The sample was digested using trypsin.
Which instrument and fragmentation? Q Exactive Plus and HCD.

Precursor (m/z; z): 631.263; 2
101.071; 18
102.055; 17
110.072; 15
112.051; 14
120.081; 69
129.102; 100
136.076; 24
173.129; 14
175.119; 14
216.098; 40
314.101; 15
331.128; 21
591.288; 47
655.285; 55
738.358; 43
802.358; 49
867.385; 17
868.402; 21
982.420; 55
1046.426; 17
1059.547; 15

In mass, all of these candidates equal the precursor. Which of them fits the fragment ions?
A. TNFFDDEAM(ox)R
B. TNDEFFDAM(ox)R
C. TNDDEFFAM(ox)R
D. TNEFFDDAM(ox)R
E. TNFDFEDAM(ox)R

Pick B, TNDEFFDAM(ox)R.

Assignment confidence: near certain
Peak identities: 175.119 y1+ | 655.285 y5+ | 802.358 y6+ | 1046.426 y8+ | 216.098 b2+ | 331.128 b3+ | 591.288 y5-CH4SO+ | 738.358 y6-CH4SO+ | 314.101 b3-NH3+ | 102.055 E immonium | 120.081 F immonium